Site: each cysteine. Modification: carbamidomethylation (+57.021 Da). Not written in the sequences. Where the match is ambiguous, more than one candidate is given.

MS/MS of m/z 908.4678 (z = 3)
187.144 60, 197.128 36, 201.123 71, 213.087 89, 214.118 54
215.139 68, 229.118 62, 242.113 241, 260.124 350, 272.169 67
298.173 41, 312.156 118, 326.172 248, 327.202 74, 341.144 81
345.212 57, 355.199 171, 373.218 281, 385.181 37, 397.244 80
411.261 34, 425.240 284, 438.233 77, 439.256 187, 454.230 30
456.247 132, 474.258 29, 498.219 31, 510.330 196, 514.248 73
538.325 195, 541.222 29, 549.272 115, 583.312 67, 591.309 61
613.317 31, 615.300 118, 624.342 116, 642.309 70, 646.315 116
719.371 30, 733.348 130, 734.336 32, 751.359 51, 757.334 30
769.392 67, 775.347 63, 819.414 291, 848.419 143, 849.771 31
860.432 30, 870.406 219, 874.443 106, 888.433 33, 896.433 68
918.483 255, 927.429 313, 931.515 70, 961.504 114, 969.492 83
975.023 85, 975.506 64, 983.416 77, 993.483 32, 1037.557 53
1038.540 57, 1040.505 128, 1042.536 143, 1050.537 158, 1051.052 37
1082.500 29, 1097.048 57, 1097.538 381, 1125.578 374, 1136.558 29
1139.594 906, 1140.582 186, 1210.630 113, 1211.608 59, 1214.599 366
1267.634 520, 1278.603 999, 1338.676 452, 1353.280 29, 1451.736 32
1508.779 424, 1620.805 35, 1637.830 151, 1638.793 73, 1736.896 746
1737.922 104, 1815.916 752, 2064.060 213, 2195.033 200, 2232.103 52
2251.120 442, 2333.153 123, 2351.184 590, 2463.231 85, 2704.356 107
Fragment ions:
| m/z | ion |
|---|---|
| 187.14 | int(TL-CO) |
| 197.13 | int(TL-H2O) |
| 201.12 | int(DL-CO) |
| 215.14 | int(TL) |
| 229.12 | int(DL) |
| 242.11 | b3-H2O |
| 260.12 | b3 |
| 272.17 | y2 |
| 355.20 | b4-H2O |
| 373.22 | y3 |
| 456.25 | b5-H2O |
| 474.26 | b5 |
| 549.27 | y11++ |
| 642.31 | b7-H2O |
| 646.32 | y6 |
| 733.35 | y7 |
| 757.33 | b8-H2O |
| 775.35 | b8 |
| 819.41 | y17++ |
| 860.43 | y18-NH3++ |
| 870.41 | y8 |
| 888.43 | b9 |
| 918.48 | y19++ |
| 927.43 | y9 |
| 969.49 | b10-H2O |
| 975.02 | y20++ |
| 1040.51 | y10 |
| 1097.05 | y22++ |
| 1097.54 | y11 |
| 1125.58 | y23++ |
| 1210.63 | y12 |
| 1267.63 | y13 |
| 1338.68 | y14 |
| 1451.74 | y15 |
| 1508.78 | y16 |
| 1620.81 | y17-NH3 |
| 1637.83 | y17 |
| 1736.90 | y18 |
| 2064.06 | y21 |
| 2232.10 | y23-H2O |
| 2333.15 | b25-H2O |
| 2351.18 | b25 |
Candidate: TGTLTGEDLVVEGIAGLGLGHSGTDTPR, 99%
Monoisotopic mass: 2722.3774 Da
Precursor mass error: +1.5 ppm
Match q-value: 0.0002

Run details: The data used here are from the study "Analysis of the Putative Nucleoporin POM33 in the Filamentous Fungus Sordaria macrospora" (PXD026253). The sample originates from Sordaria macrospora. Proteins were cut into peptides with trypsin. Measurements were performed with Q Exactive HF as the instrument. Multiply charged fragments may be listed at their singly charged m/z, since the data were charge-deconvoluted.